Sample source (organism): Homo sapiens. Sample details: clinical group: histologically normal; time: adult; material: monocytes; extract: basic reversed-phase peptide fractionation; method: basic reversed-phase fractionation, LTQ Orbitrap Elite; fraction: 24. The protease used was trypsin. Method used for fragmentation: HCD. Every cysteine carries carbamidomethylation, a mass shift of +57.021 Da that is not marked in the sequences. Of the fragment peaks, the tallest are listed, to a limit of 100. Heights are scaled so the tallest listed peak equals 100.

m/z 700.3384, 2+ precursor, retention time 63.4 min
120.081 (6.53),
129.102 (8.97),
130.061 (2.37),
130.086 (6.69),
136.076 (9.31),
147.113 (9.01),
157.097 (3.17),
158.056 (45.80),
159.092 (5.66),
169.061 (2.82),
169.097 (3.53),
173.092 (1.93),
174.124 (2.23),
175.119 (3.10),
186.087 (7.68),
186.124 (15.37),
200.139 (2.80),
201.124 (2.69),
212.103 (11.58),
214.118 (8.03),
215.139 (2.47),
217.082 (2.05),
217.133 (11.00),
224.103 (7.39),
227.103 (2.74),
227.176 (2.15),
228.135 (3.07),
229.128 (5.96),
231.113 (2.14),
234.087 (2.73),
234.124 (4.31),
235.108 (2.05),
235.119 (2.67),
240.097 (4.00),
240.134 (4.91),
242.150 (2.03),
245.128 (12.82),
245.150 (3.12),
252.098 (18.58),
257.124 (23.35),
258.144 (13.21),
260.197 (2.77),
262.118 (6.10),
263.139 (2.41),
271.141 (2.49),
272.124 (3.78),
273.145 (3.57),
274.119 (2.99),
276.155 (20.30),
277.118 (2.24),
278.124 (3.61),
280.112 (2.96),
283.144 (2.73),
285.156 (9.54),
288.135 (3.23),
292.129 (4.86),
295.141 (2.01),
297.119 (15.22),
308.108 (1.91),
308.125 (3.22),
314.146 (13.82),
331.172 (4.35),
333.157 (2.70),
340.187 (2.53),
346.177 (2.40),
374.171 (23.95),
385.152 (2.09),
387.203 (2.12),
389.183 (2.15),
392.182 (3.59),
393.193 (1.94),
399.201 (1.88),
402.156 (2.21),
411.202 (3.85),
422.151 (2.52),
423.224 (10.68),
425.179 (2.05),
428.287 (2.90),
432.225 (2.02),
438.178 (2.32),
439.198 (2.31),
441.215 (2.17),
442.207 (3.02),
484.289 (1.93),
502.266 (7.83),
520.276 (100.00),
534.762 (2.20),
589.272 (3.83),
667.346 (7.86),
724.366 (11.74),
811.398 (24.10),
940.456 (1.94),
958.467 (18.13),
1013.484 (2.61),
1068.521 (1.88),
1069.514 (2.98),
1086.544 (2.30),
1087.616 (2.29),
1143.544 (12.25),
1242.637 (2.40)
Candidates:
1. (carb)-NVGQFSGFPFEK, 99%
Monoisotopic mass: 1398.6568 Da
Precursor error: +3.9 ppm
Backbone bonds with an ion: 11 of 11
From protein: Protein DEK (DEK, P35659)
Observed mass: 1398.662 Da
Order not fixed by the main ion series: none
Marked peaks:
y1	147.113
y2	276.155
y3	423.224
y4	520.276
y5	667.346
y6	724.366
y7	811.398
y8	958.467
y10	1143.544
b1	158.056
b2	257.124
b3	314.146
b4	442.207
b5	589.272
y1-H2O	129.102
y1-NH3	130.086
y2-H2O	258.144
y4-H2O	502.266
y8-H2O	940.456
y9-H2O	1068.521
y9-H2O++	534.762
b2-NH3	240.097
b3-NH3	297.119
b4-NH3	425.179
a1	130.061
a2	229.128
internal VG	157.097
internal GQ	186.087
internal FP-CO	217.133
internal FS	235.108
internal FP	245.128
internal FSG-H2O	274.119
internal FE	277.118
internal VGQ	285.156
internal FSG	292.129
internal GQF	333.157
internal PFE	374.171
internal SGFP	389.183
internal VGQF	432.225
internal FSGF	439.198
imm(F)	120.081